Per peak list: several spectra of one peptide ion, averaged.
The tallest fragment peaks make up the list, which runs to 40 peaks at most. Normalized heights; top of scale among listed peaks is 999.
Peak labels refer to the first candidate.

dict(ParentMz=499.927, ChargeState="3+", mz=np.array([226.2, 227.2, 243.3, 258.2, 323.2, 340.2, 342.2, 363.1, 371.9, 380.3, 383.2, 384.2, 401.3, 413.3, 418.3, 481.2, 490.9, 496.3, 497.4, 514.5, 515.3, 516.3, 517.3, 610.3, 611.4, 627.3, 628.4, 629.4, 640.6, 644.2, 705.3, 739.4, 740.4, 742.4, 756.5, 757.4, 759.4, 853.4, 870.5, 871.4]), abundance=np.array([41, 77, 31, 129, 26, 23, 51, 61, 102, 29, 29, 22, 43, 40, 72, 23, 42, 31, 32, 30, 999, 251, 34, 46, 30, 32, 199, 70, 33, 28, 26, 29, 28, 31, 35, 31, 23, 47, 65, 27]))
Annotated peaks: 418.3 -> y3 +QDR | 515.3 -> y4 +P | 258.2 -> y4^2 | 756.5 -> y6 +QL | 227.2 -> b2 +IL | 342.2 -> b3 +D | 413.3 -> b4 +A | 514.5 -> b5 +T | 742.4 -> b7 +NN | 371.9 -> b7^2 | 496.3 -> b5-H2O | 628.4 -> y5 or b6 | 516.3 -> y4 isotope
Best candidate: ILDATNNQLPQDR - confident, 99%
Explained intensity: 68%
From protein: Chaperone protein FimC (fimC, P31697)
Order not shown by the fragments: Q8-L9, Q11-R13

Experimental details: Source species: Escherichia coli. The experiment used HCD for fragmentation. Fragment masses are of low resolution, good to about 0.5 m/z.